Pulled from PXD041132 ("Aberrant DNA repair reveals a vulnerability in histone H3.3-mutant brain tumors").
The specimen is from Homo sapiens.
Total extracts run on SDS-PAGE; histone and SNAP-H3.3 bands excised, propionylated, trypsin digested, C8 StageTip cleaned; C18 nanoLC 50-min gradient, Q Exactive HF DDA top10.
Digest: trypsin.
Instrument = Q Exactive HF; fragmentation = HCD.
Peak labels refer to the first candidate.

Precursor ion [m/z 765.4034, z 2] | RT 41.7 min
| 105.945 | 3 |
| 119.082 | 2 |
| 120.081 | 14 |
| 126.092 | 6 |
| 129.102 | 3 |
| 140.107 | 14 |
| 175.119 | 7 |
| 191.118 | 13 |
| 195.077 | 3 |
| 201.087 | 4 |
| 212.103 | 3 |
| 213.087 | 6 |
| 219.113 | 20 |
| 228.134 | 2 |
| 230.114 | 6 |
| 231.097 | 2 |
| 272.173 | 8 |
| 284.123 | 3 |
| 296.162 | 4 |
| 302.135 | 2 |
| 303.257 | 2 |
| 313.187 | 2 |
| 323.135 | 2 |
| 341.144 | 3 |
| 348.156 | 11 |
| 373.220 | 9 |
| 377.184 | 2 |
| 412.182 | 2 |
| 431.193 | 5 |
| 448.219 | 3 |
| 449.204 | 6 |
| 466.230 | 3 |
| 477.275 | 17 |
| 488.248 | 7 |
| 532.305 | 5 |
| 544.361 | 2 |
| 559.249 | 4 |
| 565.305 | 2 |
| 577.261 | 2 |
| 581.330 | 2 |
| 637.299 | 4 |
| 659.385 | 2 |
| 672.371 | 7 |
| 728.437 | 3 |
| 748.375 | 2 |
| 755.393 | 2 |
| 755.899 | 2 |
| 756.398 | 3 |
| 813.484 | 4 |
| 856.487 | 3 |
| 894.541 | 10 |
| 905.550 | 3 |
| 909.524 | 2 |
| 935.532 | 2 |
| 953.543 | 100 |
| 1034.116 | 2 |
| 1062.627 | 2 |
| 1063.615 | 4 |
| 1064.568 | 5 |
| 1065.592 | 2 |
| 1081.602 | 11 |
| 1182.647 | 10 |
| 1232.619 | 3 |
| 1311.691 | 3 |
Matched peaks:
y1 +R 175.119
y2 +P 272.173
y3 +T 373.220
y4 +D 488.248
y5 +K(prop) 672.371
y6 +K(prop) 856.487
y7 +P 953.543
y7^2 477.275
y8 +Q 1081.602
y9 +T 1182.647
y10 +E 1311.691
b2 +FA 219.113
b3 +E 348.156
b4 +T 449.204
b5 +Q 577.261
y7-H2O 935.532
y8-NH3 1064.568
b4-H2O 431.193
b5-H2O 559.249
a2 191.118
prec-H2O^2 756.398
internal-AE 201.087
internal-TQ-H2O 212.103
internal-ET-H2O 213.087
internal-TQ 230.114
internal-ET 231.097
internal-AET-H2O 284.123
internal-AET 302.135
internal-PK(prop)K(prop)D 581.330
imm. F 120.081
Rank 1: FAETQPK(prop)K(prop)DTPR - probable
Formula: C68H108N18O22
Precursor mass error: +2.4 ppm
Bond coverage: 10 of 11
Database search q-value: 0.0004
Organism: Homo sapiens
Neutral mass: 1528.792 Da